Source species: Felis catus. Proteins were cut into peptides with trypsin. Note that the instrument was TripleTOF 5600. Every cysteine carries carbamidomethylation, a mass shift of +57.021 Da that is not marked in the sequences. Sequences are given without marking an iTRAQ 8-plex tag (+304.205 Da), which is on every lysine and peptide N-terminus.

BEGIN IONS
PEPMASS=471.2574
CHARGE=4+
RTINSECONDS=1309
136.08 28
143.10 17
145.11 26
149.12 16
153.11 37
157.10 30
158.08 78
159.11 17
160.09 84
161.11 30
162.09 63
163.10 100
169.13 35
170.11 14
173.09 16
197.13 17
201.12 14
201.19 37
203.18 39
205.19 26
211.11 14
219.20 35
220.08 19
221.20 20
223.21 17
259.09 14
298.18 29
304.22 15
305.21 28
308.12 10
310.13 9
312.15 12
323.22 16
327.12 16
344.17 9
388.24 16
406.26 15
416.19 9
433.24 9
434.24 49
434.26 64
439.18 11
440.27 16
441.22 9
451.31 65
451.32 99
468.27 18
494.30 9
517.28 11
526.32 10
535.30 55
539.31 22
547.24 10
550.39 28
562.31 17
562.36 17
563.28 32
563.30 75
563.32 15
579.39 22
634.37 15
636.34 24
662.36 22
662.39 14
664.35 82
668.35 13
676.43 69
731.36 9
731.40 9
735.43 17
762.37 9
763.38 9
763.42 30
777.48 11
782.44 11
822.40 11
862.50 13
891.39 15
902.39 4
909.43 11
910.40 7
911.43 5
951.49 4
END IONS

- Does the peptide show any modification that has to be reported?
  Negative.

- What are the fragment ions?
  451.32,y1+ +K
579.39,y2+ +Q
676.43,y3+ +P
777.48,y4+ +T
434.26,b1+ +E
563.30,b2+ +E
662.36,b3+ +V
822.40,b4+ +C
909.43,b5+ +S
562.36,y2-NH3+
406.26,a1+
535.30,a2+
634.37,a3+
298.18,internal PVT
305.21,whole tag

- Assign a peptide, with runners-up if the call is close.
  #1 EEVCSPVTPQK, probability 99%

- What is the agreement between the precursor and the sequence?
  The calculated m/z is 471.2605, so the error is -6.5 ppm.

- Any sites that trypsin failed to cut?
  Missed cleavages: none.

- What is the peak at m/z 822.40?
  It is b4+ at m/z 822.40: the first 4 residues (EEVC), charge 1+.